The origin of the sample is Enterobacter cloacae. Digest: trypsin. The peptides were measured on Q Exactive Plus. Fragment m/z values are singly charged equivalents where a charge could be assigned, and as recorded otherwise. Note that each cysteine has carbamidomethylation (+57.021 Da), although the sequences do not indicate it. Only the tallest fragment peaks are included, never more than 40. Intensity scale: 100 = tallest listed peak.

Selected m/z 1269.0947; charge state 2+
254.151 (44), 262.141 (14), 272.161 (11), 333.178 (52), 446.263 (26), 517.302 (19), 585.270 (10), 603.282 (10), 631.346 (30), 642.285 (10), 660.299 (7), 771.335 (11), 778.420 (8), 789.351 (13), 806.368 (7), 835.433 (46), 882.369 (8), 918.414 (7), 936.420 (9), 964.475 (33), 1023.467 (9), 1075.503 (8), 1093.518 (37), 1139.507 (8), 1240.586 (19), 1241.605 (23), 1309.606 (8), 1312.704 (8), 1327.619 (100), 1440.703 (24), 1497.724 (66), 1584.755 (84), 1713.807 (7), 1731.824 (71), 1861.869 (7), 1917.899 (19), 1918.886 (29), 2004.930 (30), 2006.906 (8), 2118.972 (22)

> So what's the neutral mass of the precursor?
Multiplying (m/z − 1.00728) by 2 gives a neutral mass of 2536.175 Da.

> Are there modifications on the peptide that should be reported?
No, nothing to report.

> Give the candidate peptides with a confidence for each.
{"GTLFNSGEFSGLSFEEGFNAIADK": "99%"}

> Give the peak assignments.
m/z 254.151: b3-H2O
m/z 262.141: y2
m/z 272.161: b3
m/z 333.178: y3
m/z 446.263: y4
m/z 517.302: y5
m/z 603.282: b6-NH3
m/z 631.346: y6
m/z 660.299: b7-NH3
m/z 778.420: y7
m/z 789.351: b8-NH3
m/z 806.368: b8
m/z 835.433: y8
m/z 936.420: b9-NH3
m/z 964.475: y9
m/z 1075.503: y10-H2O
m/z 1093.518: y10
m/z 1240.586: y11
m/z 1309.606: y12-H2O
m/z 1327.619: y12
m/z 1440.703: y13
m/z 1497.724: y14
m/z 1584.755: y15
m/z 1713.807: y16-H2O
m/z 1731.824: y16
m/z 1917.899: y18
m/z 1918.886: y18 iso1
m/z 2004.930: y19
m/z 2118.972: y20

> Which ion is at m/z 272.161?
Peak m/z 272.161 -> b3: the first 3 residues (GTL), charge 1+.